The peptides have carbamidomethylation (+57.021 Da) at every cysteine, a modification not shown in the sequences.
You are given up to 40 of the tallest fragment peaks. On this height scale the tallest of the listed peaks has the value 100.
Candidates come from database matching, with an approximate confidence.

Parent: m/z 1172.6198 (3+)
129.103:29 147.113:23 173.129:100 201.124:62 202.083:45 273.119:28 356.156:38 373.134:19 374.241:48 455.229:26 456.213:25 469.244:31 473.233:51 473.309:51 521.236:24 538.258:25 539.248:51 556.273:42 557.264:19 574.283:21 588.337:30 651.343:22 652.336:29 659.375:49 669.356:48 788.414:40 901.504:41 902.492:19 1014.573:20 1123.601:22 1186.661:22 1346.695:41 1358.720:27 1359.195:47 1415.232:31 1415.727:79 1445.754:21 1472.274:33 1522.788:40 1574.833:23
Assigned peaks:
- 173.129: a2
- 1415.727: y25^2 M+1
- 201.124: b2
- 473.309: y4
- 473.233: b5
- 659.375: y6
- 374.241: y3
- 669.356: b7-H2O
- 202.083: internal SN
- 556.273: b6-H2O
- 901.504: y8
- 1346.695: y12
- 788.414: y7
- 1415.232: y25^2
- 588.337: y5
- 129.103: y1-H2O
- 273.119: internal SNA
- 1358.720: y24^2
- 455.229: b5-H2O
- 456.213: b5-NH3
- 147.113: y1
- 1574.833: y14
- 1186.661: y11
- 1445.754: y13
- 574.283: b6
- 1014.573: y9
- 557.264: b6-NH3
- 373.134: internal NEE
Peptide: SLSNATIINEEVLNAMLKEVCTALLEADVNIK
Conf.: 0.99
Mods: only the fixed ones | Precursor mass error: +3.2 ppm | Cleavages seen: 17 of 31 | Source protein: Signal recognition particle subunit SRP54 (SRP54, P61011) | Residues: 16-47 | Organism: Homo sapiens | Residues whose order the peaks leave open: S1-L2, S3-A5, N9-K18, T22-A23, N30-I31

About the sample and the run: Sample organism: Homo sapiens. Sample conditions: run type: fraction series; material: kidney cortex biopsy, pooled; fraction: gel slice 13. Protease: trypsin. Measurements were performed with Q Exactive HF as the instrument.